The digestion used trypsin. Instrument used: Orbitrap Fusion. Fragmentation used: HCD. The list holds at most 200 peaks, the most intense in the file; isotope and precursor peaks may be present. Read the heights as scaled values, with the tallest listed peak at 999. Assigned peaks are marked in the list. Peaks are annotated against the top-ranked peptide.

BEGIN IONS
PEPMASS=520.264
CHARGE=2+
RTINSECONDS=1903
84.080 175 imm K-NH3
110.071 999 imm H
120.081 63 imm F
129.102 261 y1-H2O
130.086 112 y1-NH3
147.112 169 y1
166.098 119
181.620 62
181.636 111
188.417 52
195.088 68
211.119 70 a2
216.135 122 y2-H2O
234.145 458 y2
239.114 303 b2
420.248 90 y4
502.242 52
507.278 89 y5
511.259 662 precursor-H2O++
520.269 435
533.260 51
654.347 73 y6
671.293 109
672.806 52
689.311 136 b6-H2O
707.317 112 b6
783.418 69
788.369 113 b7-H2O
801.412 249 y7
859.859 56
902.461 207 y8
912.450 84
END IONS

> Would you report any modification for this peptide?
No, there is none to report.

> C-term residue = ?
Lysine, written K.

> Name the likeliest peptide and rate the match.
HTFFSSVSK (0.99)

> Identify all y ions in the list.
y1, y2, y4, y5, y6, y7 and y8.

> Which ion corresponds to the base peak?
m/z 110.071 is identified as imm H, representing the immonium ion of histidine.